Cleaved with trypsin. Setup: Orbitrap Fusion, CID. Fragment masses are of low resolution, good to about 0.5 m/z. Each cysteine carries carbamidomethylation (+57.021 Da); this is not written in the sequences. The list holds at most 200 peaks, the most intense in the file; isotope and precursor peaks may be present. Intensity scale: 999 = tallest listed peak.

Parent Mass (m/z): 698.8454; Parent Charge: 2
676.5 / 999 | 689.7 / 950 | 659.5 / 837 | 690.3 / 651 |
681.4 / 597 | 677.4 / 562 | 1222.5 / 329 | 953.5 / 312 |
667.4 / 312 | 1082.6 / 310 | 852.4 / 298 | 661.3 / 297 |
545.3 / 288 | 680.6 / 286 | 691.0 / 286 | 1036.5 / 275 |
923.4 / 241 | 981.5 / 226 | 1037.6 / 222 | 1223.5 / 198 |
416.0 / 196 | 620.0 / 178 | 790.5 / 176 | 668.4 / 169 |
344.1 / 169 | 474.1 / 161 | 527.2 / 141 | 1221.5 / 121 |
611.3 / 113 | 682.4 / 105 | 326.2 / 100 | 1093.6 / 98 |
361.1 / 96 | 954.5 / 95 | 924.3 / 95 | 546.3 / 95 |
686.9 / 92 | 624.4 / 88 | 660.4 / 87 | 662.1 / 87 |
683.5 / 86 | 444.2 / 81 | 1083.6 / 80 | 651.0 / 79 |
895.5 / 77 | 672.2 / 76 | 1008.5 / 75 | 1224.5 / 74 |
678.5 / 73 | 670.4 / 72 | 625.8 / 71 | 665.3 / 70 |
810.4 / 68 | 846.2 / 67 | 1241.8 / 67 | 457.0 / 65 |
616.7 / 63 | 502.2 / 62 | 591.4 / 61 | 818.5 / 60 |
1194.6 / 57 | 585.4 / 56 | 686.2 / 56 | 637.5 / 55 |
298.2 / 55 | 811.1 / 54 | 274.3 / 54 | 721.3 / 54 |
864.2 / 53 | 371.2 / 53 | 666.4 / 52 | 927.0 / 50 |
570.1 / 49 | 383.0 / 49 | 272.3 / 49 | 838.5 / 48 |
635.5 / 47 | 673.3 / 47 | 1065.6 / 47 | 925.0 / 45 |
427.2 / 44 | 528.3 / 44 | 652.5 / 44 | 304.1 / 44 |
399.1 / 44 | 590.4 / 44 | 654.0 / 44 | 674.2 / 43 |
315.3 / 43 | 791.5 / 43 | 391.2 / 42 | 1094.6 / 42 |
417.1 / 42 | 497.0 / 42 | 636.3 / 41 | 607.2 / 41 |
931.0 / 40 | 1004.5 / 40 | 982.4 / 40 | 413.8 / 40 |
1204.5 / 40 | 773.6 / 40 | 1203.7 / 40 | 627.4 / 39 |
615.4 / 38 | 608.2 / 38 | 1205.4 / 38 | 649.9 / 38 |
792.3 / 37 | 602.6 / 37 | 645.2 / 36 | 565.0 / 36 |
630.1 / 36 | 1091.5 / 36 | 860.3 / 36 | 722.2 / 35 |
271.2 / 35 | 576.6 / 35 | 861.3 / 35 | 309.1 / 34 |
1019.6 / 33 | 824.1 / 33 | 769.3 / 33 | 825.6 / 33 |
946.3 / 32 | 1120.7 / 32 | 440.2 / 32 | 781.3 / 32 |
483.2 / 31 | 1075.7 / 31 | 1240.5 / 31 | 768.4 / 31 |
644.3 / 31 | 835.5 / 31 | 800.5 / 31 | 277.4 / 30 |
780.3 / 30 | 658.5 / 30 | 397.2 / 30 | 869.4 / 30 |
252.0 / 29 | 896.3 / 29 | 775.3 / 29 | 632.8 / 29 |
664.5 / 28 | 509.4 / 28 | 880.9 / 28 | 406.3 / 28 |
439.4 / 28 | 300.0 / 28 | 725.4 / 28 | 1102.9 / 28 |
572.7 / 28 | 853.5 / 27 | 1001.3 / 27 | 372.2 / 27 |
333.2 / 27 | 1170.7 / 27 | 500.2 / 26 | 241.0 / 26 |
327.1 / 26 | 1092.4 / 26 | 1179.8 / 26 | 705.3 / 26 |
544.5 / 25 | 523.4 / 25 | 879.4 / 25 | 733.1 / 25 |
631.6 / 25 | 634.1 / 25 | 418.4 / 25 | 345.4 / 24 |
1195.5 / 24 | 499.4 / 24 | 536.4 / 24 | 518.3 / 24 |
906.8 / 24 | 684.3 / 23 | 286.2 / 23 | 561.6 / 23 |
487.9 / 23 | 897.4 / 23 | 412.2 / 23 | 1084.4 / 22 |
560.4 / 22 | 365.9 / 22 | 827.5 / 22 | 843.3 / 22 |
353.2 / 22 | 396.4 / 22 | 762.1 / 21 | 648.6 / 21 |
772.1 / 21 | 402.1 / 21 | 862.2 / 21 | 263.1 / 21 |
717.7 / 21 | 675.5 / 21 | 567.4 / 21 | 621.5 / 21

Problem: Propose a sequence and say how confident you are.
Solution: {"GTREYNMALGER": 0.99}

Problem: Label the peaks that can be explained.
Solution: 304.1: y2 | 361.1: y3 | 545.3: y5 | 676.5: y6 | 790.5: y7 | 953.5: y8 | 1082.6: y9 | 620.0: y10++ | 444.2: b4 | 607.2: b5 | 852.4: b7 | 923.4: b8 | 1036.5: b9 | 1093.6: b10 | 1222.5: b11 | 344.1: y3-NH3 | 527.2: y5-H2O | 1221.5: y10-NH3 | 661.3: y11-H2O++ | 427.2: b4-NH3 | 1204.5: b11-H2O | 689.7: parent-H2O++ | 546.3: y5 M+1 | 677.4: y6 M+1 | 791.5: y7 M+1 | 853.5: b7 M+1 | 924.3: b8 M+1 | 954.5: y8 M+1 | 1037.6: b9 M+1 | 1083.6: y9 M+1 | 1094.6: b10 M+1 | 1205.4: b11-H2O M+1 | 1223.5: b11 M+1